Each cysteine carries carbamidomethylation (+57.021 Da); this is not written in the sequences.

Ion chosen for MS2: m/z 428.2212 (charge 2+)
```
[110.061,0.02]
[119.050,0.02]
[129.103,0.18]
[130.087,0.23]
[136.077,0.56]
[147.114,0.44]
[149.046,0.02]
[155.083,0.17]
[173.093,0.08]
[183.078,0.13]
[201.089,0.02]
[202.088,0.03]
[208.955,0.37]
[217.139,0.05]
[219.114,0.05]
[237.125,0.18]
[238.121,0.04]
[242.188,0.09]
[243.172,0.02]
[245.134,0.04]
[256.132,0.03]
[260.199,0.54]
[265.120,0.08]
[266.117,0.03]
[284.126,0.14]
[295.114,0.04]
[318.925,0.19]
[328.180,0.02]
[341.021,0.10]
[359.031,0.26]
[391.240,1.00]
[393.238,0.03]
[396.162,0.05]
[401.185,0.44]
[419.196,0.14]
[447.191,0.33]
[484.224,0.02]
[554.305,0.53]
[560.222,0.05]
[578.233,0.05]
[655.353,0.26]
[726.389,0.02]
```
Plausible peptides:
- EATYMLK, probability 0.99
Modified residues: none
Calculated mass: 854.4208 Da
Bonds covered: 6 of 6
Organism: Homo sapiens
Neutral mass: 854.428 Da
Residues whose order the peaks leave open: none
Assignments: {"129.103": "y1-H2O", "130.087": "y1-NH3", "136.077": "immonium Y", "147.114": "y1", "173.093": "a2", "183.078": "b2-H2O", "201.089": "b2", "217.139": "internal-ML-CO", "237.125": "internal-TY-CO", "242.188": "y2-H2O", "243.172": "y2-NH3", "245.134": "internal-ML", "260.199": "y2", "265.120": "internal-TY", "284.126": "b3-H2O", "295.114": "internal-YM", "328.180": "y5 2+", "391.240": "y3", "396.162": "internal-TYM", "447.191": "b4-H2O", "554.305": "y4", "578.233": "b5-H2O", "655.353": "y5", "726.389": "y6"}

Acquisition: In terms of species, the sample is from Homo sapiens. Proteins were subjected to digestion with trypsin. Fragment ions were generated by HCD.